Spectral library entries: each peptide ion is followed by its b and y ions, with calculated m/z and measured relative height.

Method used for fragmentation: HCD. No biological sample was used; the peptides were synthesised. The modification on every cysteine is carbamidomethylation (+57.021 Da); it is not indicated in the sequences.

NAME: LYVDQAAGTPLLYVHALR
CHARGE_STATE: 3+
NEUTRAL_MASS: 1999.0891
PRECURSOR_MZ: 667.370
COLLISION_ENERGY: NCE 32
# peak_mz|Abundance|Ion
175.119|130|y1
248.653|50|y4 2+
277.155|989|b2
288.203|70|y2
298.187|20|y5 2+
359.240|160|y3
376.223|90|b3
379.719|40|y6 2+
436.261|70|y7 2+
491.250|60|b4
492.803|20|y8 2+
496.299|390|y4
541.329|689|y9 2+
591.853|90|y10 2+
595.367|310|y5
619.309|20|b5
620.364|100|y11 2+
655.883|140|y12 2+
690.346|40|b6
691.401|120|y13 2+
755.430|30|y14 2+
758.431|579|y6
761.383|20|b7
812.944|70|y15 2+
818.404|20|b8
862.478|50|y16 2+
871.515|350|y7
919.452|20|b9
984.599|110|y8
1081.652|999|y9
1129.589|20|b11
1182.699|70|y10
1239.721|240|y11
1310.758|150|y12
1381.795|50|y13

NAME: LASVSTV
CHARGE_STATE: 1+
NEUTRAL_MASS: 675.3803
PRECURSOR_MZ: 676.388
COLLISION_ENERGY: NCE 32
# peak_mz|Abundance|Ion
118.086|28|y1
185.128|624|b2
219.134|250|y2
272.160|999|b3
306.166|194|y3
371.229|153|b4
405.234|28|y4
458.261|125|b5
492.266|28|y5
559.309|28|b6

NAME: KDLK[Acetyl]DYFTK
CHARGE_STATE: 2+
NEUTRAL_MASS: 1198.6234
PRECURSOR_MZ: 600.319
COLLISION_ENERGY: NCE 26
# peak_mz|Abundance|Ion
147.113|340|y1
244.129|120|b2
248.160|340|y2
357.213|70|b3
395.229|130|y3
527.266|70|b8 2+
558.292|470|y4
642.346|390|b5
673.319|180|y5
805.409|140|b6
843.425|200|y6
952.477|370|b7
956.509|420|y7
1053.525|310|b8
1071.536|999|y8

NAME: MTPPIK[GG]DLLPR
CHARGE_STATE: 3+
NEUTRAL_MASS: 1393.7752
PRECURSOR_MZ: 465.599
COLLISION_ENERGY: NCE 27
# peak_mz|Abundance|Ion
175.119|10|y1
233.095|130|b2
272.172|110|y2
385.256|70|y3
428.256|20|y6 2+
498.340|60|y4
533.324|130|y8 2+
581.851|999|y9 2+
613.367|80|y5
632.375|50|y10 2+
855.505|20|y6
968.589|10|y7
1065.641|40|y8

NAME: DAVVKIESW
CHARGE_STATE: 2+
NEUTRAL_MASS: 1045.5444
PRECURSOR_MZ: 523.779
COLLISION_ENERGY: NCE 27
# peak_mz|Abundance|Ion
187.071|599|b2
205.097|270|y1
286.140|410|b3
292.129|290|y2
385.208|90|b4
421.172|20|y3
430.747|150|y7 2+
513.303|10|b5
534.256|40|y4
626.387|60|b6
662.351|480|y5
755.430|150|b7
761.419|999|y6
842.462|150|b8
860.488|350|y7

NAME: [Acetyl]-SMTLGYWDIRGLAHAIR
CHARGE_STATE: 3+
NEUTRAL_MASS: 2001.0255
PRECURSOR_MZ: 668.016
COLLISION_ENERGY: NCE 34
# peak_mz|Abundance|Ion
175.119|80|y1
261.090|50|b2
359.240|10|y3
362.138|130|b3
447.275|30|y8 2+
475.222|10|b4
496.299|10|y4
503.817|360|y9 2+
532.244|20|b5
561.331|50|y10 2+
567.336|20|y5
654.370|100|y11 2+
735.902|140|y12 2+
737.442|40|y7
764.413|999|y13 2+
820.955|420|y14 2+
871.478|280|y15 2+
936.999|20|y16 2+

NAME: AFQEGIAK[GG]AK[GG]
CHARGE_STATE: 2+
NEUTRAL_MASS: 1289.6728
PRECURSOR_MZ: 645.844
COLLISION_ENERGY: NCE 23
# peak_mz|Abundance|Ion
219.113|140|b2
261.156|380|y1
332.193|500|y2
347.171|230|b3
476.214|200|b4
533.235|130|b5
536.791|460|y8 2+
574.331|340|y3
610.325|80|y9 2+
645.368|999|y4
717.357|160|b7
758.452|130|y5
815.473|509|y6
944.516|400|y7
959.495|300|b8
1030.532|250|b9
1072.575|90|y8

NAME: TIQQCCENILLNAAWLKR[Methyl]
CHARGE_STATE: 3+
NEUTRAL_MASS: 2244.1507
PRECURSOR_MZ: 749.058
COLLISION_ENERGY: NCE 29
# peak_mz|Abundance|Ion
189.135|270|y1
215.139|290|b2
317.230|40|y2
343.198|190|b3
430.314|50|y3
436.759|130|y7 2+
471.256|50|b4
493.301|140|y8 2+
549.843|160|y9 2+
606.385|50|y10 2+
616.393|170|y4
663.406|50|y11 2+
687.430|260|y5
727.928|180|y12 2+
758.467|140|y6
807.943|460|y13 2+
872.510|410|y7
887.958|999|y14 2+
951.987|599|y15 2+
985.594|370|y8
1016.017|719|y16 2+
1034.403|60|b8
1098.678|410|y9
1147.487|60|b9

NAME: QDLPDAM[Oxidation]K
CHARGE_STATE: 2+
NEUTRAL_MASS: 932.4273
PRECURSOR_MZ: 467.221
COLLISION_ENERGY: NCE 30
# peak_mz|Abundance|Ion
147.113|130|y1
244.093|270|b2
289.136|629|y5 2+
294.148|140|y2
345.678|20|y6 2+
357.177|110|b3
365.185|220|y3
480.212|180|y4
577.265|999|y5
690.349|190|y6
805.376|80|y7